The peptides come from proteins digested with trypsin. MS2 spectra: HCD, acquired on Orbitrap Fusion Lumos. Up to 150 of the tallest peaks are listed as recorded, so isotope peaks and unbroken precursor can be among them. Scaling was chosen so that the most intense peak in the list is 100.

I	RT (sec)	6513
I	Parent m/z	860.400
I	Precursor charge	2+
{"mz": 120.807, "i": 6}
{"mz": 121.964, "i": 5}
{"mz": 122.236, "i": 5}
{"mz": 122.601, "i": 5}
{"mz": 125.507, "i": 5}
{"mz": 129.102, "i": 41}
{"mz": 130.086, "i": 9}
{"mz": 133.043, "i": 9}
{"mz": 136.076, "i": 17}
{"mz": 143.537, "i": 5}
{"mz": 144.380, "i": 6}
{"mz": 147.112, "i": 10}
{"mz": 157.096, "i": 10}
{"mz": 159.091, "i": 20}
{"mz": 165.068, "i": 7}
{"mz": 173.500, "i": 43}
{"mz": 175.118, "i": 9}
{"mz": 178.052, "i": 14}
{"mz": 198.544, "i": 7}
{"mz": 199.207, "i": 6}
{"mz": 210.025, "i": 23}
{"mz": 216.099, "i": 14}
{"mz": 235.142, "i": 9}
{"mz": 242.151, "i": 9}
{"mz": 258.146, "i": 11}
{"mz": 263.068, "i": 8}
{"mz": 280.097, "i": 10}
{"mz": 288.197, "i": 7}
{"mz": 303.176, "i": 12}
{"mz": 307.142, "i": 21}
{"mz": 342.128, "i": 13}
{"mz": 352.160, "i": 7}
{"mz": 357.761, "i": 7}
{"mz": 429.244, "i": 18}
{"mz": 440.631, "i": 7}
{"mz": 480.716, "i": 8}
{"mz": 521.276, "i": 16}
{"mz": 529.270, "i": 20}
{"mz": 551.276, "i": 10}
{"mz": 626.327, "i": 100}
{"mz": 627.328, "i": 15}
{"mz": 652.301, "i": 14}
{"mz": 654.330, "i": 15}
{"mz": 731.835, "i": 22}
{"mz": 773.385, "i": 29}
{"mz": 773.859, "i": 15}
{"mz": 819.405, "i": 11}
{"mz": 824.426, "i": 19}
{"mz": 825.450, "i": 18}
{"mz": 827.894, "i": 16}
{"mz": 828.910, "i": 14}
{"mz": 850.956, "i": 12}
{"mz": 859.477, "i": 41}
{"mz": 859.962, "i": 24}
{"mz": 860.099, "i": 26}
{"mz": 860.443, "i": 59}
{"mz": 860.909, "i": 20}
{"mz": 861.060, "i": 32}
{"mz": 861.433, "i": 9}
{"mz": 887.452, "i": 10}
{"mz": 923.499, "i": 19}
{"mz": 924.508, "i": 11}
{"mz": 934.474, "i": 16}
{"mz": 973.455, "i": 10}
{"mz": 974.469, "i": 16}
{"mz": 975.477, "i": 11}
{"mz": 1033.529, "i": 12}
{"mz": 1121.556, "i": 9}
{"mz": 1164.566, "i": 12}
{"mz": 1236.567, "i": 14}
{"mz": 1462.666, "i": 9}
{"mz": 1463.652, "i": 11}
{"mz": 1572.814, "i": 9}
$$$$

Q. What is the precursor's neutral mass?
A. 1718.785 Da, from (m/z − 1.00728) × 2.

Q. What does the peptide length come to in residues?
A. 15 residues in total.

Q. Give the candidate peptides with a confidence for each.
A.
1. GVTPEDFSNFPPEQR, probability 99%

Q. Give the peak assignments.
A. y1 = 175.118, y2 = 303.176, y4 = 529.270, y5 = 626.327, y6 = 773.385, y7 = 887.452, y8 = 974.469, y9 = 1121.556, y10 = 1236.567, y12 = 1462.666, y12++ = 731.835, b2 = 157.096, b3 = 258.146, y13-NH3++ = 773.859, a2 = 129.102, int PED = 342.128, y5 M+1 = 627.328, y8 M+1 = 975.477